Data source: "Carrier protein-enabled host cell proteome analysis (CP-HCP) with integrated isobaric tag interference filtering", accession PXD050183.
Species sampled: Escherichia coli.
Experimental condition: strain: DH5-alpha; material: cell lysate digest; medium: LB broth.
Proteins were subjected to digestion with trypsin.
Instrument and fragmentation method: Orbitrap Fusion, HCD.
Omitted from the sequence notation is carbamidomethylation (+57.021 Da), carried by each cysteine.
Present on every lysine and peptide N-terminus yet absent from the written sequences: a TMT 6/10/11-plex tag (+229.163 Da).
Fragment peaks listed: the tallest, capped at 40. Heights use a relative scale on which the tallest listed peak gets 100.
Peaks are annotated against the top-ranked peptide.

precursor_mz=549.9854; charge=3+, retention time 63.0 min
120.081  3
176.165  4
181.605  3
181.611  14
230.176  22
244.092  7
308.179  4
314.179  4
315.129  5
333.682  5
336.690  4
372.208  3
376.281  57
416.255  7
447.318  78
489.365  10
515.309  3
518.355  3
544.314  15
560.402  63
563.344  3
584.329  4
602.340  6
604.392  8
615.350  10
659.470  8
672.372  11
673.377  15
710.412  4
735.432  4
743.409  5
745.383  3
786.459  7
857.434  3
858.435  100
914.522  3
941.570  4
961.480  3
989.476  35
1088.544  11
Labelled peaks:
ion	m/z
y(1) +K	376.281
y(2) +A	447.318
y(3) +L	560.402
y(4) +V	659.470
b(1) +W	416.255
b(2) +Q	544.314
b(3) +A	615.350
b(4) +G	672.372
b(5) +A	743.409
b(6) +D	858.435
b(7) +M	989.476
b(8) +V	1088.544
a(7)	961.480
ID: WQAGADMVLAK
Certainty: 0.99
Mods: only the fixed ones
Elemental formula: C69[13C]8H124N16[15N]2O19S
Calculated mass: 1646.9220 Da
Explained intensity: 72%
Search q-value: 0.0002
Species: Escherichia coli
Stretches of unproven order: none